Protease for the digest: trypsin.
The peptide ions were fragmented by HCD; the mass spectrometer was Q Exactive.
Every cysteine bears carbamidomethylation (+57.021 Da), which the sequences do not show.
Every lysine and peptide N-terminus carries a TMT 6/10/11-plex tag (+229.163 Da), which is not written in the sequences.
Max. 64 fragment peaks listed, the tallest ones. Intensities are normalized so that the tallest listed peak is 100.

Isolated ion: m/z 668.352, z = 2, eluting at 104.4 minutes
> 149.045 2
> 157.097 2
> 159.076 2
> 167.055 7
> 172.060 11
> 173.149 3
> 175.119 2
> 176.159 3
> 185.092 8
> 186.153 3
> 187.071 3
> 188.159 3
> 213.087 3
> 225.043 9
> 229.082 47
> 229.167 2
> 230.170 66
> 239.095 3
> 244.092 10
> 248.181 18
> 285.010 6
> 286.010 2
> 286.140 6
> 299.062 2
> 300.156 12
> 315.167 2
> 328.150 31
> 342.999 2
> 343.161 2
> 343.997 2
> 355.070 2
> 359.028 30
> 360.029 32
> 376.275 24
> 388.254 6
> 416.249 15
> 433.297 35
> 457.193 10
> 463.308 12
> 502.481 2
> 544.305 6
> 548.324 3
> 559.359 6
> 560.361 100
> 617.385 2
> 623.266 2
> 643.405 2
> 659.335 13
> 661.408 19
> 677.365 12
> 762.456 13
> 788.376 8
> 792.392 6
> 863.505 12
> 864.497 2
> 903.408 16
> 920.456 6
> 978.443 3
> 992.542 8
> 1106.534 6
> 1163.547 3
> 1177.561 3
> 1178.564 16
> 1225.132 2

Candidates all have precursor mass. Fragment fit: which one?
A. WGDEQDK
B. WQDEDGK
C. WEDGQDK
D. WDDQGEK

B, namely WQDEDGK.

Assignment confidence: 99%
Interpreted peaks: 376.275 y1 | 433.297 y2 | 548.324 y3 | 677.365 y4 | 792.392 y5 | 920.456 y6 | 416.249 b1 | 544.305 b2 | 659.335 b3 | 788.376 b4 | 903.408 b5 | 388.254 a1 | 230.170 intact tag